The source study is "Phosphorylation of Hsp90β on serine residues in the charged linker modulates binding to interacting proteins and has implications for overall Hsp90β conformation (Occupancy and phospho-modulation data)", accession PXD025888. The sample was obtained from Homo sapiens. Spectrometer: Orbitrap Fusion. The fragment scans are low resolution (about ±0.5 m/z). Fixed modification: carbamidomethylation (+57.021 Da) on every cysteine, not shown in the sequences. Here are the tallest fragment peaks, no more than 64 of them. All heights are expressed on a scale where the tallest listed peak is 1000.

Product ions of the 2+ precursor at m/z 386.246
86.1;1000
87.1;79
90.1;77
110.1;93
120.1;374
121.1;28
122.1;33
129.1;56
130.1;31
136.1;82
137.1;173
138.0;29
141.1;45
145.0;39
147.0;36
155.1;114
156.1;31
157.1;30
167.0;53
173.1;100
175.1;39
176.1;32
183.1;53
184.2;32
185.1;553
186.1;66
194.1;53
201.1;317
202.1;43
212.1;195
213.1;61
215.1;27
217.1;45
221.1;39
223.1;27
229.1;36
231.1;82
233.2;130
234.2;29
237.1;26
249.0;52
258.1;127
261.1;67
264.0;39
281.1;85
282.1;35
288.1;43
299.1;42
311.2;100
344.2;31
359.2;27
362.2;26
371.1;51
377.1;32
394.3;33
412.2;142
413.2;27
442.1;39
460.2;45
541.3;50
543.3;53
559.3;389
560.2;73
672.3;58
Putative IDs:
  VLFTVGK[Label:13C(6)15N(2)] (prob. 99%)
Modified residues: a heavy SILAC label on K7
Molecular formula: C31[13C]6H62N6[15N]2O9
Intensity explained: 54%
Bonds covered: 6 of 6
From protein: TRPM8 channel-associated factor 1 (TCAF1, Q9Y4C2)
Protein positions: 275-281
Assigned peaks: 86.1: L/I immonium, 120.1: F immonium, 137.1: y1-H2O, 155.1: y1, 185.1: a2, 194.1: y2-H2O, 212.1: y2, 311.2: y3, 394.3: y4-H2O, 412.2: y4, 413.2: y4 13C, 541.3: y5-H2O, 559.3: y5, 672.3: y6